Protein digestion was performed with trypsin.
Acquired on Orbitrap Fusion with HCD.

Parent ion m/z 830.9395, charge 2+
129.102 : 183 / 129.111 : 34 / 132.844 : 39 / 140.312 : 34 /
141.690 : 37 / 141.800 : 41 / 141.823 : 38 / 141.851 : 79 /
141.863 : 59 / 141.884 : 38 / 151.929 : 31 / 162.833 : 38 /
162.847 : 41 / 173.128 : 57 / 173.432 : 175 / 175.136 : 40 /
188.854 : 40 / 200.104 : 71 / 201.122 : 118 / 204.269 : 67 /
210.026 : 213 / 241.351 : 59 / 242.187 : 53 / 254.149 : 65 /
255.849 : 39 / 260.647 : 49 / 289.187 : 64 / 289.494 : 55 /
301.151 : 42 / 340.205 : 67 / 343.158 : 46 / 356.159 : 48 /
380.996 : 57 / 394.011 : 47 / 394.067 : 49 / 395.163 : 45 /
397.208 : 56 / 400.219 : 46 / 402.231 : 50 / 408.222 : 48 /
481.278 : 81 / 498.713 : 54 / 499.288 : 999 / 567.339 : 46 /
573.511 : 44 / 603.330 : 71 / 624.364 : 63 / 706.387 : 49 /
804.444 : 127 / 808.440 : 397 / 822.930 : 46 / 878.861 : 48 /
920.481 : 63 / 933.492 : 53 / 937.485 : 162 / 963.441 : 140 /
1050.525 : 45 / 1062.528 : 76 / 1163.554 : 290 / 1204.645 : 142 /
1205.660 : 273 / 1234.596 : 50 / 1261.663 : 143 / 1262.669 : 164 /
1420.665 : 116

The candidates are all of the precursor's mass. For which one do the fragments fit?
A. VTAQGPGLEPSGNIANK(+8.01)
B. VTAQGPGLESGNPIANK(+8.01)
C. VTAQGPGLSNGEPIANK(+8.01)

VTAQGPGLEPSGNIANK(+8.01), labeled A.

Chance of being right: 0.99
Fragment ions: 340.21 y3+ +ANK(+8.01); 567.34 y5+ +NI; 624.36 y6+ +G; 808.44 y8+ +PS; 937.49 y9+ +E; 1204.65 y12+ +PGL; 1261.66 y13+ +G; 201.12 b2+ +VT; 400.22 b4+ +AQ; 254.15 b3-H2O+; 706.39 b8-H2O+; 173.13 a2+; 301.15 internal TAQ; 356.16 internal PSGN; 397.21 internal PGLE; 1262.67 y13+ M+1